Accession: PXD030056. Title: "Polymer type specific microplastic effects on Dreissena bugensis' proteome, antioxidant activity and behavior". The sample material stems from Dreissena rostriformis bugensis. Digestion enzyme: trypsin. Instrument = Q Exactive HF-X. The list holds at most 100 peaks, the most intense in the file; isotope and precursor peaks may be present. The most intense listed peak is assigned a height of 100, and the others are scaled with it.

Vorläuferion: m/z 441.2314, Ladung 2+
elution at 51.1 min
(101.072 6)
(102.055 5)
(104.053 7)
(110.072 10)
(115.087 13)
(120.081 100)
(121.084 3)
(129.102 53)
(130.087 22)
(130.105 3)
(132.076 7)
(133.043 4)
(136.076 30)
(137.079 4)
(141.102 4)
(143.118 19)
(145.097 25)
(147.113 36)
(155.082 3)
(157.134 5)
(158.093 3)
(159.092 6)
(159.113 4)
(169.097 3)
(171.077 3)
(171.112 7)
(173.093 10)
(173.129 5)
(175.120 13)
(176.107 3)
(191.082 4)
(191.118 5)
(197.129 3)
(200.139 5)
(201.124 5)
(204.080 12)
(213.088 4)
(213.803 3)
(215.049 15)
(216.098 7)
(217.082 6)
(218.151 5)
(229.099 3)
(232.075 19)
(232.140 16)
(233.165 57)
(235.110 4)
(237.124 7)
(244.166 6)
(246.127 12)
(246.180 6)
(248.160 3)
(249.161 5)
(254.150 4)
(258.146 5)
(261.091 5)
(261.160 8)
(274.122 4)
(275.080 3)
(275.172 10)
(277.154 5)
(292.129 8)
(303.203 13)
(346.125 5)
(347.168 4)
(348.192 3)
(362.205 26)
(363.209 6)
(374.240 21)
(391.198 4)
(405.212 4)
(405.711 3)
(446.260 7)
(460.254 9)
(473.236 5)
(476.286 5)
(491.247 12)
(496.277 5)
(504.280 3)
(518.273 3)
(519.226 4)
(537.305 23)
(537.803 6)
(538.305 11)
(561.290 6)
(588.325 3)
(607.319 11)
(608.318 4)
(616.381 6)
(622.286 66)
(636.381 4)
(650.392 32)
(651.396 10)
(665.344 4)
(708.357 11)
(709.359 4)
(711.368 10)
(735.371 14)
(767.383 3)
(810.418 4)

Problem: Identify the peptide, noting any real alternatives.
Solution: AC[+57.0215]LYAGVK
Chance of being right: 85%
Not ruled out: AC[+57.0215]IYAGVK (15%)
The I/L forms fit the peaks equally well.

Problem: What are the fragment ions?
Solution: 129.102 [y1-H2O], 130.087 [y1-NH3], 130.105 [y1-H2O+i], 133.043 [Imm-C(cam)], 136.076 [Imm-Y], 137.079 [Imm-Y+i], 147.113 [y1], 204.080 [a2], 232.075 [b2], 246.180 [y2], 292.129 [internal YAG], 303.203 [y3], 348.192 [internal LYA], 374.240 [y4], 391.198 [internal YAGV], 405.212 [internal LYAG], 537.305 [y5], 538.305 [y5+i], 650.392 [y6], 651.396 [y6+i], 810.418 [y7]

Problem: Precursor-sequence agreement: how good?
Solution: Against the calculated m/z of 441.2311, the error is +0.6 ppm.

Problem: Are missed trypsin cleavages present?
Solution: No.

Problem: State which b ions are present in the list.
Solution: b2.